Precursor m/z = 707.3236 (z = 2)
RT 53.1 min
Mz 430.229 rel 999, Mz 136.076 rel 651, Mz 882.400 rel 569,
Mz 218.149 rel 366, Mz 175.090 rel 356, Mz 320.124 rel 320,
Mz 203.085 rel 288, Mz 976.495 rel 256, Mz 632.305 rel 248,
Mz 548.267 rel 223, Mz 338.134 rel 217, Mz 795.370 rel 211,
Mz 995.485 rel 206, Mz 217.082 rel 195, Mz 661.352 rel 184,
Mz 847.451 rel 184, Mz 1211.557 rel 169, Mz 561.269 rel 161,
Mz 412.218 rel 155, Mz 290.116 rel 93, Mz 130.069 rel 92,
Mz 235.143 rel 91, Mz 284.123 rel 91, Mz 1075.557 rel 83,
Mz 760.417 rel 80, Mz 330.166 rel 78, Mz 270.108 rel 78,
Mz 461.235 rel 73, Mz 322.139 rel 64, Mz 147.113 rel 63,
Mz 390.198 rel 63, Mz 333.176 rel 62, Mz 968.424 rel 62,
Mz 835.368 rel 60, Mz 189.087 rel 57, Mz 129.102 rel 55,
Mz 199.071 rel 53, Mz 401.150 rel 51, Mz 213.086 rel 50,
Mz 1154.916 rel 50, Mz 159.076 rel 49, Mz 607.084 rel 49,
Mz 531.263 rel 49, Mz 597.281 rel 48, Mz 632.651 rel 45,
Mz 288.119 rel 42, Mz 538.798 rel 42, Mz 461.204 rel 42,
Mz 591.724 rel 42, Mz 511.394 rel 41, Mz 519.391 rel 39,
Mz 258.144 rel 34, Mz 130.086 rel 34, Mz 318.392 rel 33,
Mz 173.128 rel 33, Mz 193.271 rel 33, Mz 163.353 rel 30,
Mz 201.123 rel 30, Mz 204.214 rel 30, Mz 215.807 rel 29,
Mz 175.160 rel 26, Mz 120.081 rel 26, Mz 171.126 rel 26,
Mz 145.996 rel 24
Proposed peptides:
#1 MASELSYAMPDAK - secure, 99%
Calculated monoisotopic mass: 1412.6316 Da
Explained intensity: 68%
Bond coverage: 11 of 12
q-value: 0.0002
Source protein: Alkaline phosphatase (THSYN_12285, A0A2K8U7W5)
Protein positions: 284-296
Species: Candidatus Thiodictyon
Interpreted peaks: 430.229 y4; 136.076 Imm-Y; 882.400 y8; 218.149 y2; 175.090 a2; 203.085 b2; 632.305 y6; 795.370 y7; 995.485 y9; 217.082 int SE; 1211.557 y11; 561.269 y5; 412.218 y4-H2O; 290.116 b3; 284.123 int PDA; 330.166 int SEL; 270.108 int ASE-H2O; 322.139 int SYA; 147.113 y1; 333.176 y3; 835.368 b8-H2O; 189.087 int SE-CO; 129.102 y1-H2O; 199.071 int SE-H2O; 401.150 b4-H2O; 213.086 int PD; 159.076 int AS; 597.281 y11-H2O++; 288.119 int ASE; 130.086 y1-NH3; 201.123 y2-NH3

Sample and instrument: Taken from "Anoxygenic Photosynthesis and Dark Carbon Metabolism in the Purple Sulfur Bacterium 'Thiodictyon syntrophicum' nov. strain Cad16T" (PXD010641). Sample: Candidatus Thiodictyon syntrophicum str. Cad16. The sample: strain: Cad16T; genome: GCA_002813775.1; material: cells from in situ dialysis bag culture; medium: autotrophic Pfennig's medium II; setting: Lake Cadagno chemocline, in situ. The proteins had been digested by trypsin. Run on Q Exactive, fragmented with HCD.